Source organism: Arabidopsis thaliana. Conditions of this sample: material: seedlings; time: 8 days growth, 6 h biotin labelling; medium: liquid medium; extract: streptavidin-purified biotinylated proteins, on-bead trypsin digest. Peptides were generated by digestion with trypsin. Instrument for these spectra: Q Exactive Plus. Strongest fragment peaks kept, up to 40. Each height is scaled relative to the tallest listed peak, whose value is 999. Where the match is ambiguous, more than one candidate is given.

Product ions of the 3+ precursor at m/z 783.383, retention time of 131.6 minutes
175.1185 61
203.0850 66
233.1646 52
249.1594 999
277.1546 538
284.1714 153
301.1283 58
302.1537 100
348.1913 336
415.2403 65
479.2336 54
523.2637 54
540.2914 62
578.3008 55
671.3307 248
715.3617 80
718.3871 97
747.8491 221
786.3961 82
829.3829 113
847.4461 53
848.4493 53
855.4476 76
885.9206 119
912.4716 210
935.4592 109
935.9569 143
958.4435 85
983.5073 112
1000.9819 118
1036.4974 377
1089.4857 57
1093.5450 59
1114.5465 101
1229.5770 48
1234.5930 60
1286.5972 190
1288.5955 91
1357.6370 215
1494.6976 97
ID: YLAMVLYHAGDMAGAIMQQHK
Confidence: 99%
Other possibilities: none in contention
Mods: none; Monoisotopic mass: 2347.1275 Da; Bonds covered: 16 of 20; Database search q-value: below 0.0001; Measured neutral mass: 2347.127 Da; Order taken from the database: Y1-L2, A15-I16, H20-K21
Peak annotations: 203.09 -> int(AM); 249.16 -> a2; 277.15 -> b2; 284.17 -> y2; 301.13 -> int(YH); 302.15 -> int(AMV); 348.19 -> b3; 415.24 -> int(LAMV); 479.23 -> b4; 523.26 -> y4-17; 540.29 -> y4; 578.30 -> b5; 671.33 -> y5; 747.85 -> y14^2; 829.38 -> y15^2; 855.45 -> y7; 885.92 -> y16^2; 912.47 -> y8; 935.46 -> y17^2; 935.96 -> y17^2+i; 983.51 -> y9; 1000.98 -> y18^2; 1036.50 -> y19^2; 1114.55 -> y10; 1229.58 -> y11; 1234.59 -> b11; 1286.60 -> y12; 1357.64 -> y13; 1494.70 -> y14